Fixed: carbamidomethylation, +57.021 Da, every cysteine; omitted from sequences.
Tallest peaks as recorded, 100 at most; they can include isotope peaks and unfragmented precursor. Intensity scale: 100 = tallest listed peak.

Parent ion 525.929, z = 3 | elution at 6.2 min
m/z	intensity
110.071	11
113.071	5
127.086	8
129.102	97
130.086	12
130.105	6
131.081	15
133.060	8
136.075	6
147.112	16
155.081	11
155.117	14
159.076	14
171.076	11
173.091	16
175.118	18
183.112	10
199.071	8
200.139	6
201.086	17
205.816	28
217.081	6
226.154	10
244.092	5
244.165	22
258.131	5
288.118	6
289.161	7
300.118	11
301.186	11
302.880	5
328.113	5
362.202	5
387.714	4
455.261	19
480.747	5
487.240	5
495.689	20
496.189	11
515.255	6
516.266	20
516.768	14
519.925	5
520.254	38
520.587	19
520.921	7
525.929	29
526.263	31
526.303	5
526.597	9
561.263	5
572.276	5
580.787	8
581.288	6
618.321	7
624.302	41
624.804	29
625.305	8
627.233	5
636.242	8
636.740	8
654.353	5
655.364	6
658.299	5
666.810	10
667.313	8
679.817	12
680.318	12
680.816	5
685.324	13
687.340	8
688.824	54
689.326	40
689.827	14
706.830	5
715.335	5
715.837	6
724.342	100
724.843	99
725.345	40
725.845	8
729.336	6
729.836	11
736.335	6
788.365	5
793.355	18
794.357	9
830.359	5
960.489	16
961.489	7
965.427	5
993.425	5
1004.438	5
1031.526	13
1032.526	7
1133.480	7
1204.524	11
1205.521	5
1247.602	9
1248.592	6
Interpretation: KAESEAGERYPGGPK [99%]
PTMs: none
Theoretical neutral mass: 1574.7689 Da
Backbone bonds with an ion: 12 of 14
From protein: Sorbin and SH3 domain containing 1 (Sorbs1, A0A5F8MPJ2)
Protein positions: 1028-1042
Protein's organism: Mus musculus
Stretches of unproven order: G7-E8, P11-G12
Ions assigned: 147.11: y1 +K, 244.17: y2 +P, 301.19: y3 +G, 455.26: y5 +PG, 618.32: y6 +Y, 387.71: y7++ +R, 960.49: y9 +GE, 480.75: y9++, 1031.53: y10 +A, 516.27: y10++, 580.79: y11++ +E, 1247.60: y12 +S, 624.30: y12++, 688.82: y13++ +E, 724.34: y14++ +A, 200.14: b2 +KA, 561.26: b10++, 666.81: b13++ +PGG, 715.34: b14++ +P, 129.10: y1-H2O, 130.09: y1-NH3, 226.15: y2-H2O, 572.28: y11-NH3++, 679.82: y13-H2O++, 680.32: y13-NH3++, 715.84: y14-NH3++, 183.11: b2-NH3, 658.30: b13-NH3++, 706.83: b14-NH3++, 519.93: prec-H2O+++, 520.25: prec-NH3+++, 525.93: prec+++, 127.09: int(PG-CO), 155.08: int(PG), 173.09: int(AE-CO), 199.07: int(ES-H2O), 201.09: int(AE), 217.08: int(ES), 288.12: int(AES), 136.08: imm(Y), 130.11: y1-H2O isotope, 516.77: y10++ isotope, 520.59: prec-NH3+++ isotope, 520.92: prec-NH3+++ 2nd isotope, 526.26: prec+++ isotope, 526.60: prec+++ 2nd isotope, 581.29: y11++ isotope, 624.80: y12++ isotope, 625.31: y12++ 2nd isotope, 667.31: b13++ isotope, 680.82: y13-NH3++ isotope, 689.33: y13++ isotope, 689.83: y13++ 2nd isotope, 724.84: y14++ isotope, 725.35: y14++ 2nd isotope, 725.85: y14++ 3rd isotope, 961.49: y9 isotope, 1032.53: y10 isotope

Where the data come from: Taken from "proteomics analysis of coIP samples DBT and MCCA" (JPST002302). Sample organism: Mus musculus. Experimental condition: genotype: wild type; treatment: anti-MCCA antibody pull-down. Digestion protease: trypsin. The spectra come from Q Exactive, and fragmentation was by HCD.